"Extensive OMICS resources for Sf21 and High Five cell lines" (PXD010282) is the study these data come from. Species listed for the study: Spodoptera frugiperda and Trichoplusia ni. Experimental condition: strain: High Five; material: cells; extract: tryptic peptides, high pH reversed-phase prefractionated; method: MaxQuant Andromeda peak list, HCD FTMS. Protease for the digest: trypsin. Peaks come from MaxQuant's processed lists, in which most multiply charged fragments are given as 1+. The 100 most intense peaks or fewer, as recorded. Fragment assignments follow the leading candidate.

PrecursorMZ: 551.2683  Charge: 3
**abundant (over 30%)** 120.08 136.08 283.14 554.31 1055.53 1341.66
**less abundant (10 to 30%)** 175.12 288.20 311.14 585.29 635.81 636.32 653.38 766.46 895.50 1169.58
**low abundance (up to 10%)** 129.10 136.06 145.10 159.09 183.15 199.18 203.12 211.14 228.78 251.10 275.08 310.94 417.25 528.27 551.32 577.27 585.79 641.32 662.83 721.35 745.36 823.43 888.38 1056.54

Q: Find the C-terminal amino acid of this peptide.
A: It is arginine (R).

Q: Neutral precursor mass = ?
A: Evaluating 3 × (m/z − 1.00728) gives 1650.783 Da.

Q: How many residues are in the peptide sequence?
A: The peptide is 13 residues long.

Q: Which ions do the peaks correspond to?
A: 175.12 = y1 +R | 288.20 = y2 +L | 417.25 = y3 +E | 554.31 = y4 +H | 653.38 = y5 +V | 766.46 = y6 +L | 895.50 = y7 +E | 1055.53 = y8 +C(cam) | 528.27 = y8++ | 1169.58 = y9 +N | 585.29 = y9++ | 635.81 = y10++ +T | 1341.66 = y11 +A | 311.14 = b2 +YF | 662.83 = y11-NH3++ | 283.14 = a2 | 275.08 = int. NC(cam) | 120.08 = F immonium | 136.08 = Y immonium

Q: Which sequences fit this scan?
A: YFATNC(cam)ELVHELR
Assignment confidence: 99%

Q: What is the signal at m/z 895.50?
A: The peak at m/z 895.50 is the ion y7, which here means the last 7 residues (ELVHELR), charge 1+.

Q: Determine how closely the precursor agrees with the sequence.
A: Computed m/z 551.2681, giving +0.4 ppm error.